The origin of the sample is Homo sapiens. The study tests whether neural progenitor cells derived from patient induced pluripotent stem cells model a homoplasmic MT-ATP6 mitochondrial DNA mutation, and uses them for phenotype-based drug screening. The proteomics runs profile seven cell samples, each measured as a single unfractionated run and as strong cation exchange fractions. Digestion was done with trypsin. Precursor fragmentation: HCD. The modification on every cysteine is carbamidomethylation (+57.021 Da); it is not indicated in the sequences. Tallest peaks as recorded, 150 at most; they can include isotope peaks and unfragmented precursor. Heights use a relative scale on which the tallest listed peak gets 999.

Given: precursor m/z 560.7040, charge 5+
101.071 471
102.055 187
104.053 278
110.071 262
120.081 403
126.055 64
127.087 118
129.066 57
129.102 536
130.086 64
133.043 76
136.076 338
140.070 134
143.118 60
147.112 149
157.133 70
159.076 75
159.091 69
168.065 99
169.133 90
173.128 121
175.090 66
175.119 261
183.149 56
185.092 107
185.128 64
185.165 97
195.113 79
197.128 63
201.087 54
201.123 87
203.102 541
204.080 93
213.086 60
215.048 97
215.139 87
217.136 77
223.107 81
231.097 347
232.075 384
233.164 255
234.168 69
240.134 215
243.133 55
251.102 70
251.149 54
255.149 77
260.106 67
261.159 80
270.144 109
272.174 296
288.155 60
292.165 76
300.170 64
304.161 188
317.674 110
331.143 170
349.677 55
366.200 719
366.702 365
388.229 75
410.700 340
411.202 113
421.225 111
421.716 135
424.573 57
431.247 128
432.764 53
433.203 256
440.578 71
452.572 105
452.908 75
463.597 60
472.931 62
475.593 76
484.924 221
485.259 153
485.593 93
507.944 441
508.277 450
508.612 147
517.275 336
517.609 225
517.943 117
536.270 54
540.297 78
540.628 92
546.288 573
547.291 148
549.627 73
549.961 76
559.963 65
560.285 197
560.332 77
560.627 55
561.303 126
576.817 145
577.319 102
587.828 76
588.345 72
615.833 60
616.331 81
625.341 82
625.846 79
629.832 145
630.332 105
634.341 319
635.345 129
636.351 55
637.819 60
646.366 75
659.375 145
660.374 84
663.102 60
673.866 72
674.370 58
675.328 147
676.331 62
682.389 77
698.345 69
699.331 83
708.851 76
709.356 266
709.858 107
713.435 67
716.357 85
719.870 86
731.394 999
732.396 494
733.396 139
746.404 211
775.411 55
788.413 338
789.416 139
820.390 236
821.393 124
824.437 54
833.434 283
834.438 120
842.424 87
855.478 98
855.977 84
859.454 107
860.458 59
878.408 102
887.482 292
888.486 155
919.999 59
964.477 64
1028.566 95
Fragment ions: 101.071: imm(Q); 102.055: imm(E); 110.071: imm(H); 175.119: y1; 203.102: a2; 213.086: b2-H2O; 231.097: b2; 272.174: y2; 292.165: internal-PPP; 317.674: y5 2+; 366.200: y6 2+; 366.702: y6 2+ isotope; 421.716: y7-NH3 2+; 452.572: b12 3+; 452.908: b12 3+ isotope; 484.924: b13 3+; 485.259: b13 3+ isotope; 485.593: b13 3+ 2nd isotope; 517.275: b14 3+; 517.609: b14 3+ isotope; 517.943: b14 3+ 2nd isotope; 549.627: b15 3+; 549.961: b15 3+ isotope; 576.817: y10 2+; 577.319: y10 2+ isotope; 625.341: y11 2+; 625.846: y11 2+ isotope; 629.832: b11 2+; 630.332: b11 2+ isotope; 634.341: y5; 635.345: y5 isotope; 636.351: y5 2nd isotope; 673.866: y12 2+; 674.370: y12 2+ isotope; 731.394: y6; 732.396: y6 isotope; 733.396: y6 2nd isotope; 775.411: b14 2+; 842.424: y7-NH3; 859.454: y7; 860.458: y7 isotope; 887.482: y16-NH3 2+
Best match: TEEQGIPRPLHPPPPPPVQPPQHPR via the M+1 peak
Reliability: good, 90%
Modified residues: none; Cleavages seen: 11 of 24; Precursor neutral mass: 2798.484 Da (M+1 peak)